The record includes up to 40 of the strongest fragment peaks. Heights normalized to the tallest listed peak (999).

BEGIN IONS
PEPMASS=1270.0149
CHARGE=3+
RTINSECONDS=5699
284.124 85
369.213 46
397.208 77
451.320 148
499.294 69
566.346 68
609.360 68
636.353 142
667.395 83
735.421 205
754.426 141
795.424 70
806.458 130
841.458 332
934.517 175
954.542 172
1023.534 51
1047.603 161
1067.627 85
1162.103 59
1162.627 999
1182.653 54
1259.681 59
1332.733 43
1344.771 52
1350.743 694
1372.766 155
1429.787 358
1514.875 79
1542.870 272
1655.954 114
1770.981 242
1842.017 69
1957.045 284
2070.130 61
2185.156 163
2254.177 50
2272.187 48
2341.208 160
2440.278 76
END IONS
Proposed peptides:
1. [+304.2071]-GHHVAQLDPLGILDADLDSSVPADIISSTDK[+304.2071] (prob. 0.99)
Molecular formula: C154[13C]14H273N39[15N]4O56 | Error: +1.1 ppm | Matched intensity: 96% | Protein's organism: Rattus norvegicus | Observed mass: 3807.023 Da | Stretches of unproven order: G1-H2, S20-V21, P22-A23
Peak labels: [(451.320, "y1 +K[+304.2071]"), (566.346, "y2 +D"), (667.395, "y3 +T"), (754.426, "y4 +S"), (841.458, "y5 +S"), (954.542, "y6 +I"), (1067.627, "y7 +I"), (1182.653, "y8 +D"), (1350.743, "y10 +PA"), (499.294, "b2 +[+304.2071]-GH"), (636.353, "b3 +H"), (735.421, "b4 +V"), (806.458, "b5 +A"), (934.517, "b6 +Q"), (1047.603, "b7 +L"), (1162.627, "b8 +D"), (1259.681, "b9 +P"), (1372.766, "b10 +L"), (1429.787, "b11 +G"), (1542.870, "b12 +I"), (1655.954, "b13 +L"), (1770.981, "b14 +D"), (1842.017, "b15 +A"), (1957.045, "b16 +D"), (2070.130, "b17 +L"), (2185.156, "b18 +D"), (2272.187, "b19 +S"), (1332.733, "y10-H2O"), (2254.177, "b19-H2O"), (2341.208, "b20-H2O"), (2440.278, "b21-H2O"), (1344.771, "a10"), (1514.875, "a12"), (284.124, "internal PAD"), (397.208, "internal PADI"), (609.360, "internal PLGILD")]

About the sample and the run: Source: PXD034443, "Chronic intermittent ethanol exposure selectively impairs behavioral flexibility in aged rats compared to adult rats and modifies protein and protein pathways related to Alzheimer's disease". Sample organism: Rattus norvegicus. Sample conditions: material: hippocampus; time: aged (70 weeks old at start); tmt mix: ethanol gavage and water gavage rats; fraction: 23. The digesting enzyme was trypsin. The peptides were measured on Q Exactive HF.